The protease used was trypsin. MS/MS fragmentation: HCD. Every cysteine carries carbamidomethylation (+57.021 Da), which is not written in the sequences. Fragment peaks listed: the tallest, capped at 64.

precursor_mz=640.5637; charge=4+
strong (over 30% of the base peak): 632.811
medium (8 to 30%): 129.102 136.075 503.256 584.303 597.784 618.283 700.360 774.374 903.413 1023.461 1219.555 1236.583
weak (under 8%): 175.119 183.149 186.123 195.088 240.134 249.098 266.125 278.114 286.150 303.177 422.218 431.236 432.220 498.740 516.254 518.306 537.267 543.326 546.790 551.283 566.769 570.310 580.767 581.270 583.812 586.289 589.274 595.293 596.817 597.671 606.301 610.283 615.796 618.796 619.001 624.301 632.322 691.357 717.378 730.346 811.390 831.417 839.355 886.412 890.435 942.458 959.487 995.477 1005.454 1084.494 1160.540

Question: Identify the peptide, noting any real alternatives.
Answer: KGHEFEGTHHPLGTKEGVDAEQR
Match probability: 0.99

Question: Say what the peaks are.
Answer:
175.119	y(1)+
186.123	b(2)+
286.150	y(2)-NH3+
303.177	y(2)+
432.220	y(3)+
503.256	y(4)+
516.254	y(9)++
580.767	b(10)++
581.270	b(10)++ M+1
586.289	y(11)-H2O++
595.293	y(11)++
618.283	y(5)+
691.357	y(13)-H2O++
700.360	y(13)++
774.374	y(7)+
886.412	b(8)+
903.413	y(8)+
1005.454	b(9)-H2O+
1023.461	b(9)+

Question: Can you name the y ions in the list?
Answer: y1, y2, y3, y4, y5, y7, y8, y9, y11 and y13.

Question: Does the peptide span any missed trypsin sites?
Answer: Missed after K1 and K15; count 2.

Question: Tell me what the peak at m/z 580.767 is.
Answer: The peak at m/z 580.767 comes from b(10)++, that is, the first 10 residues (KGHEFEGTHH), charge 2+.

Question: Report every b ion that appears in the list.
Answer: b2, b8, b9 and b10.